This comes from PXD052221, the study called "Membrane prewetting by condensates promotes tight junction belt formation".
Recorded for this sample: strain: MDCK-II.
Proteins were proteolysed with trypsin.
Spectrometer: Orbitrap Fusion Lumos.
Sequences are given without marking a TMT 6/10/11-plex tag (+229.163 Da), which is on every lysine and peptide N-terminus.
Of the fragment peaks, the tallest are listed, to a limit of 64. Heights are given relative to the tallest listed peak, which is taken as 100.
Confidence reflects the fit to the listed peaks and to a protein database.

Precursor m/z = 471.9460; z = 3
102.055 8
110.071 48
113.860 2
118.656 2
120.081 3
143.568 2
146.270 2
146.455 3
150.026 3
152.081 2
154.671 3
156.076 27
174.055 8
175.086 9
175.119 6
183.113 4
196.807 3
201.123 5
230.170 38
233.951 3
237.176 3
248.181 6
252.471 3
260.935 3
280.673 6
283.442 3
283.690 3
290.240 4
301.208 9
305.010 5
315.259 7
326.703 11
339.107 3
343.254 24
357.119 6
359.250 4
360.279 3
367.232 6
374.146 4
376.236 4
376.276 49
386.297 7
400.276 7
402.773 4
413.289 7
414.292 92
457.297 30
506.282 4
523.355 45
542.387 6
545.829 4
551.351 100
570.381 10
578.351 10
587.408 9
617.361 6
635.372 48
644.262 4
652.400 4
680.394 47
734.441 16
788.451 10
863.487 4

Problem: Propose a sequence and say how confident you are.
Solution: LAHEVGW[+15.9949]K
Assignment confidence: high, 90%

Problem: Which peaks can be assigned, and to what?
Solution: b3 (551.351); b2 (414.292); y1 (376.276); imm H (110.071); y3 (635.372); b4 (680.394); a3 (523.355); intact tag (230.170); b1 (343.254); y4 (734.441); y2 (578.351); imm E (102.055); a2 (386.297); a1 (315.259); y3-H2O (617.361); a4 (652.400); y1-NH3 (359.250); y5 (863.487)

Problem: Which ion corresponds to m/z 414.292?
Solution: m/z 414.292 is identified as b2, representing the first 2 residues (LA), charge 1+.

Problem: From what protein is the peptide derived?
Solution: Large ribosomal subunit protein uL13 (RPL13A, Q9XSU0), residues 141 to 148.